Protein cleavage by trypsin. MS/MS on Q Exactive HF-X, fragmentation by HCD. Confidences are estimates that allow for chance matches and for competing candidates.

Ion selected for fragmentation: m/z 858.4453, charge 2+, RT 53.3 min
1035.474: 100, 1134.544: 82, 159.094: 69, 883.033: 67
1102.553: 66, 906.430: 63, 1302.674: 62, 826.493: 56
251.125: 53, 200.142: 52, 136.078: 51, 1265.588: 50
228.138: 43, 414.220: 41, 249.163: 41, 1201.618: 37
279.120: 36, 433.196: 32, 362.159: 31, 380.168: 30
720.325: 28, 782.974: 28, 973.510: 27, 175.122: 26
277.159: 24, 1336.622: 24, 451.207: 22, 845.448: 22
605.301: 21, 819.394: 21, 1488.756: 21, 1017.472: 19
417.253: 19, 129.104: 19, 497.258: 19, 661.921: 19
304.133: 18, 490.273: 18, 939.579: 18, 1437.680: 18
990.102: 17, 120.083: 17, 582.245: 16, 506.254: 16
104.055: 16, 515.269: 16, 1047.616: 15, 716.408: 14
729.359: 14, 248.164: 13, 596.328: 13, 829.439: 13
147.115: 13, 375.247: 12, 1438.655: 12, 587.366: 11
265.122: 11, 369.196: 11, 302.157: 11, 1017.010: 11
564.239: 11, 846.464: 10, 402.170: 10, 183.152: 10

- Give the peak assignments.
  y1 175.122, y3 417.253, y5 587.366, y6 716.408, y7 845.448, y8 973.510, y9 1102.553, y10 1201.618, y11 1302.674, y12 1488.756, b2 228.138, b3 414.220, b4 515.269, b4-H2O 497.258, b5-H2O 596.328, a2 200.142, Imm-W 159.094

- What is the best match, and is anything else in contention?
  NLWTVEQEEAVIER
Assignment confidence: 99%

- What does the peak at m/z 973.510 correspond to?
  m/z 973.510: y8, the last 8 residues (QEEAVIER), charge 1+.

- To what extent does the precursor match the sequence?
  The deviation from the calculated m/z of 858.4336 is +13.6 ppm.

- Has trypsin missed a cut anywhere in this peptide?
  Zero missed sites.

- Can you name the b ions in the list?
  b2, b3 and b4.